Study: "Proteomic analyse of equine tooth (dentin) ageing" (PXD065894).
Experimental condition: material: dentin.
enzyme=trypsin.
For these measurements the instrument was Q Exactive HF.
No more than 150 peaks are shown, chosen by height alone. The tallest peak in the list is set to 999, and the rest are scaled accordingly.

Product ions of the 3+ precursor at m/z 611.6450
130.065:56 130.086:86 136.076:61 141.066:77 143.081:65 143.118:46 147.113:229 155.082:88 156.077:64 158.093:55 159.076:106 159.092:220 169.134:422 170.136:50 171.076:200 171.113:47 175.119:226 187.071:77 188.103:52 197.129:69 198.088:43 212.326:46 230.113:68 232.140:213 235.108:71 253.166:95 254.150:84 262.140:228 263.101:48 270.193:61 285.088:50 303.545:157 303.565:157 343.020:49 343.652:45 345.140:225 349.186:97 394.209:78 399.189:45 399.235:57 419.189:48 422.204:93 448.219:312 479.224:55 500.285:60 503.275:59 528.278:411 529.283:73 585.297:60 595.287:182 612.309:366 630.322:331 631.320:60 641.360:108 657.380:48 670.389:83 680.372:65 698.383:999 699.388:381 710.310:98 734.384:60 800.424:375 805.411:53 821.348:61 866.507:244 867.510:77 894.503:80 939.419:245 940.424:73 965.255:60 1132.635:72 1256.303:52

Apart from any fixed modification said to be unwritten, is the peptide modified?
Modified: yes (deamidation on Q4).

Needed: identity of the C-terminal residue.
Residue: lysine (K).

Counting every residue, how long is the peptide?
Number of residues: 15.

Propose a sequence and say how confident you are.
LREQ(deam)LGPVTQDFWDK (firm)

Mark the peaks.
147.113 → y1
262.140 → y2
448.219 → y3
595.287 → y4
710.310 → y5
939.419 → y7
270.193 → b2
399.235 → b3
528.278 → b4
641.360 → b5
698.383 → b6
894.503 → b8
130.086 → y1-NH3
821.348 → y6-NH3
253.166 → b2-NH3
680.372 → b6-H2O
500.285 → a4
670.389 → a6
866.507 → a8
143.118 → int LG-CO
155.082 → int GP
169.134 → int PV-CO
171.113 → int LG
197.129 → int PV
230.113 → int TQ
235.108 → int DF-CO
254.150 → int GPV
263.101 → int DF
345.140 → int TQD
159.092 → immonium W
170.136 → int PV-CO M+1
529.283 → b4 M+1
699.388 → b6 M+1
867.510 → a8 M+1
940.424 → y7 M+1

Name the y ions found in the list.
y1, y2, y3, y4, y5 and y7.

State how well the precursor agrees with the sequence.
By calculation the m/z is 611.6441, which means an error of +1.5 ppm.

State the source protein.
Apolipoprotein A-I (APOA1, A0A9L0RR06), residues 83 to 97.